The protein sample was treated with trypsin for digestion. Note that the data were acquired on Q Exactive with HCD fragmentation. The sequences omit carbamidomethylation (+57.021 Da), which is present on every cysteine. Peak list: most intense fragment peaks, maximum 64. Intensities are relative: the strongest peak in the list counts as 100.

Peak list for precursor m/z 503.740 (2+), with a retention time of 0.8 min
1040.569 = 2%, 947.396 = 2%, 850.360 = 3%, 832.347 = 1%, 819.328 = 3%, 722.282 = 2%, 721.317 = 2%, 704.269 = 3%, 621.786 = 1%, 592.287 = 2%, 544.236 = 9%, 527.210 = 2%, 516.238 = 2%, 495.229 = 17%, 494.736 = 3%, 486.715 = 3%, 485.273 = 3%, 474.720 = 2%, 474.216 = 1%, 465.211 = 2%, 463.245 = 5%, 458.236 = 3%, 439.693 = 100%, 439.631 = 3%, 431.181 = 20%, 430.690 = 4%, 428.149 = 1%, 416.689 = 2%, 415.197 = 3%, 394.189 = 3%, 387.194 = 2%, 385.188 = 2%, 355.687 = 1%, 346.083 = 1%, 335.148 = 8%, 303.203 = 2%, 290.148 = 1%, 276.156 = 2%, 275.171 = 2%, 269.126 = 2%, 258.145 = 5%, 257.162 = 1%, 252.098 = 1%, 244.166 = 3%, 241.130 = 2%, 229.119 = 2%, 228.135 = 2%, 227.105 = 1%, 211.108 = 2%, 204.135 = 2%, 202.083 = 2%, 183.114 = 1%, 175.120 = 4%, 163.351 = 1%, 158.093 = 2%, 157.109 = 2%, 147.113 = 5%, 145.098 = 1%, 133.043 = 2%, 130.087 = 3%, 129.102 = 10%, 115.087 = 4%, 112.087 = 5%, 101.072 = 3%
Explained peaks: imm(R-NH3) at 112.087, y1-H2O at 129.102, y1-NH3 at 130.087, imm(C(cam)) at 133.043, y1 at 147.113, b2-NH3 at 269.126, a3 at 387.194, b3 at 415.197, y6-H2O++ at 416.689, b6++ at 430.690, y3 at 463.245, parent-H2O++ at 494.736, parent-NH3++ at 495.229, a4 at 516.238, b4-NH3 at 527.210, b4 at 544.236, y4 at 592.287, b5 at 704.269, y6 at 850.360
Proposed peptide: REEECRK, probability 99%